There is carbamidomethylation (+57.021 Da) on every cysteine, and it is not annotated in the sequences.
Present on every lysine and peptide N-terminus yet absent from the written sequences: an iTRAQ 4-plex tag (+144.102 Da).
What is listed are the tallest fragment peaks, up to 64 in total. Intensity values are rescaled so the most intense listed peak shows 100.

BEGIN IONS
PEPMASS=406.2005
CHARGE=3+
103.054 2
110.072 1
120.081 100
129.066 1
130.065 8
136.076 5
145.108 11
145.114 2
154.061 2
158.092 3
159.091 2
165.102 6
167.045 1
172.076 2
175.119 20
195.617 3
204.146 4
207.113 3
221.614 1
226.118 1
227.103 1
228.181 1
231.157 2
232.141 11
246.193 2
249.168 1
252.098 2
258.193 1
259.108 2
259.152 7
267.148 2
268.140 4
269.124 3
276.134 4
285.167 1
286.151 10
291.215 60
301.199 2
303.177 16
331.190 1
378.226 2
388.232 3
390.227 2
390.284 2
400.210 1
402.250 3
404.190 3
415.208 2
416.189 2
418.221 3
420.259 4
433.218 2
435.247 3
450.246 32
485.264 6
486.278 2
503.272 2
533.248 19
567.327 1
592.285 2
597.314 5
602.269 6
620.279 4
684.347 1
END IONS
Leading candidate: SWDSFFQR (high, 99%)
Error: +0.2 ppm; Share of listed intensity explained: 61%; Cleavages seen: 7 of 7; Protein match: 2-oxoglutarate dehydrogenase-like, mitochondrial (Ogdhl, E9Q7L0); Taxon: Mus musculus; Stretches of unproven order: none
Peak labels:
* 120.081 = imm(F)
* 145.108 = tag ion
* 158.092 = y1-NH3+
* 159.091 = imm(W)
* 175.119 = y1+
* 204.146 = a1+
* 232.141 = b1+
* 276.134 = int FQ
* 285.167 = y2-H2O+
* 286.151 = y2-NH3+
* 303.177 = y2+
* 390.227 = a2+
* 400.210 = b2-H2O+
* 418.221 = b2+
* 433.218 = y3-NH3+
* 450.246 = y3+
* 533.248 = b3+
* 592.285 = a4+
* 597.314 = y4+
* 602.269 = b4-H2O+
* 620.279 = b4+
* 684.347 = y5+

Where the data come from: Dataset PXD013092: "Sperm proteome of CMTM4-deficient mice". The sample was obtained from Mus musculus. Recorded for this sample: material: sperm; itraq mix: Cmtm4 knockout and wild type. The protein sample was treated with trypsin for digestion. The measurements were made on Q Exactive.